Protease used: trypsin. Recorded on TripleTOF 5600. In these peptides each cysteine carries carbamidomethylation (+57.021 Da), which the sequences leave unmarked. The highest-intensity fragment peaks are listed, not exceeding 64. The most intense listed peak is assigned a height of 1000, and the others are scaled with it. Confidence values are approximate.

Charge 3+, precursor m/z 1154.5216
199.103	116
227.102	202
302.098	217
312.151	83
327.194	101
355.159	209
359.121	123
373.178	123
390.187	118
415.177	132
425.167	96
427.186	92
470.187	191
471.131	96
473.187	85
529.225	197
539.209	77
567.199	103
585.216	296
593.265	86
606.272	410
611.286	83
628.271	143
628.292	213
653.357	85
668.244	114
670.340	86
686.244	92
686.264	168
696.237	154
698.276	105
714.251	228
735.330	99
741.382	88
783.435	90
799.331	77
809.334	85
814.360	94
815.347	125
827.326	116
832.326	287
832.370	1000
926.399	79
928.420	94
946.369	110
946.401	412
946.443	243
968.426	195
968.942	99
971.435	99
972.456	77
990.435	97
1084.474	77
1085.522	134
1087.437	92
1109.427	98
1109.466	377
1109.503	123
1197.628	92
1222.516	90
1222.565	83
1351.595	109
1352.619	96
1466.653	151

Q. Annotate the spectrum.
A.
y5	606.272
y6 +E	735.330
y7 +P	832.370
y8 +N	946.401
y9 +Y	1109.466
y10 +L	1222.565
y11 +E	1351.595
y12 +D	1466.653
y16^2	968.426
b3 +DGE	302.098
b4 +L	415.177
b5 +N	529.225
b6 +V	628.292
b7 +L	741.382
b9 +DD	971.435
y3-17	373.178
y7-18	814.360
y7-17	815.347
int PE	227.102
int PEQ	355.159
int QDD	359.121
int PEQD	470.187
int DDEL	473.187
int PEQDD	585.216
int PESEQD	686.264

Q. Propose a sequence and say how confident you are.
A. DGELNVLDDILTEVPEQDDELYNPESEQDK
Confidence: 0.99
Other possibilities: -

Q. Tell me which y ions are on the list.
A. y5, y6, y7, y8, y9, y10, y11, y12 and y16.

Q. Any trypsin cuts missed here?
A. Zero missed sites.

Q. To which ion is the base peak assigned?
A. For m/z 832.370, the assignment is y7: the last 7 residues (PESEQDK), charge 1+.